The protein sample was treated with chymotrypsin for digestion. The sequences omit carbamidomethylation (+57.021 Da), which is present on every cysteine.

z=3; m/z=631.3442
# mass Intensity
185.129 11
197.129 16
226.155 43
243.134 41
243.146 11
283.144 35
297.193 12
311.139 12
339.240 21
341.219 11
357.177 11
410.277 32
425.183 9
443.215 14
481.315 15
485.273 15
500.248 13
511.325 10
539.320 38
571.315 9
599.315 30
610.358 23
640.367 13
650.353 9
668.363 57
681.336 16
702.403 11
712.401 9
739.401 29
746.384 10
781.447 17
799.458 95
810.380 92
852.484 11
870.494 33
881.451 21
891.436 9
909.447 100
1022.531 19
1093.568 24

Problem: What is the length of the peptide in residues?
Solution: It contains 17 residues.

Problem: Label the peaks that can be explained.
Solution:
702.403: y6
799.458: y7
870.494: y8
311.139: b2
425.183: b3
681.336: b6
810.380: b7
909.447: b8
1022.531: b9
1093.568: b10
243.134: y2-H2O
443.215: y4-H2O
781.447: y7-H2O
852.484: y8-H2O
891.436: b8-H2O
283.144: a2
881.451: a8
185.129: internal-IA
226.155: internal-PK
243.146: internal-NK
297.193: internal-APK
339.240: internal-PKL
357.177: internal-GAEV
410.277: internal-IAPK
539.320: internal-PKLAE
668.363: internal-PKLAEE

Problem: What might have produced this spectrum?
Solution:
#1 YFNKGAEVIAPKLAEEL	firm, 99%